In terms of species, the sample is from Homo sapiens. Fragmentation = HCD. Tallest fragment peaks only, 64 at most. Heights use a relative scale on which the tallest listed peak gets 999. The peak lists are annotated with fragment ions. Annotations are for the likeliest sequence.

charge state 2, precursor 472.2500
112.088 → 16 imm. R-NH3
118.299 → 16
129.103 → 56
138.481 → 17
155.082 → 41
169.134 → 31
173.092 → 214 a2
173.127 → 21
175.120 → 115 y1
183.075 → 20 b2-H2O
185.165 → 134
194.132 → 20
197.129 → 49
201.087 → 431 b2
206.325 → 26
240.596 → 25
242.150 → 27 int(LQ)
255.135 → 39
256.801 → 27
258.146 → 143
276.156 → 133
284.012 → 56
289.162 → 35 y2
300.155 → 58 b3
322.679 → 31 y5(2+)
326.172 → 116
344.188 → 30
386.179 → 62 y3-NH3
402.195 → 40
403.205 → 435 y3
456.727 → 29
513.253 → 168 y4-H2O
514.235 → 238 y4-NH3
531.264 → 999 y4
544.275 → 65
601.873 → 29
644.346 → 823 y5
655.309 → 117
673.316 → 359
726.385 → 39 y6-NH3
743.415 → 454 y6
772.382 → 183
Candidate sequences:
1. AEVLQNNR	high
Formula: C38H66N14O14; Monoisotopic mass: 942.4883 Da; Matched intensity: 70%; Bonds covered: 6 of 7; Protein match: NEDD8-conjugating enzyme Ubc12 (UBE2M, P61081); Protein positions: 150-157; Species: Homo sapiens; Precursor neutral mass: 942.485 Da; Order not fixed by the main ion series: A1-E2